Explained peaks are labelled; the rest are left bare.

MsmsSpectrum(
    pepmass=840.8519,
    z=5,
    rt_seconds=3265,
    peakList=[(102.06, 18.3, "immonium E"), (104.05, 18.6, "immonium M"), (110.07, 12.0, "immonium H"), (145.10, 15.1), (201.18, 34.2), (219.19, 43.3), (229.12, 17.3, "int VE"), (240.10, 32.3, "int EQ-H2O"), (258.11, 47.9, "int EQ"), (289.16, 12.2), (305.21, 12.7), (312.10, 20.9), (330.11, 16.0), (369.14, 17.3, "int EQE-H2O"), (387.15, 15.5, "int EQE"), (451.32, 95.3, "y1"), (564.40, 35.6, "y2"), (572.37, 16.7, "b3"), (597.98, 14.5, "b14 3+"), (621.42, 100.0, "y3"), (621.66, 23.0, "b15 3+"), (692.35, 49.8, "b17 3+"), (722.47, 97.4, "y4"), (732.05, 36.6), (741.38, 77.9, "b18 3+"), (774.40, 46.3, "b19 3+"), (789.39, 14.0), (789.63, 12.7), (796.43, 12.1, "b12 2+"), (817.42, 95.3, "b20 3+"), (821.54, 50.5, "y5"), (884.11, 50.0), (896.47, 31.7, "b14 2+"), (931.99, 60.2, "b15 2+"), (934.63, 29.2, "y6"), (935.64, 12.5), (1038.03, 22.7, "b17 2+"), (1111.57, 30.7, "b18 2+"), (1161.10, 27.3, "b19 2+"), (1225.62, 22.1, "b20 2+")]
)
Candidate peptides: {"[+304.2054]-GPIPTEHFSAIHAEAPDFVEMSVEQEILVTGIK[+304.2054]": "highly likely, 90%"}
Bonds covered: 14 of 32; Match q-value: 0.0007; Observed mass: 4199.223 Da

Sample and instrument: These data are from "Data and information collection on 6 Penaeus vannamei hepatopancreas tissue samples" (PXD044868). The sample is from Penaeus vannamei. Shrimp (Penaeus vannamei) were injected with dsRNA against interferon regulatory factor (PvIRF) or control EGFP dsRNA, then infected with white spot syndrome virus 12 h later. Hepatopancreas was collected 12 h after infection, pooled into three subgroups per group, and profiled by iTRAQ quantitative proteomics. Conditions of this sample: material: hepatopancreas; treatment: white spot syndrome virus infection; time: 12 h post infection. The proteins were cleaved with trypsin. MS/MS acquired on Q Exactive HF.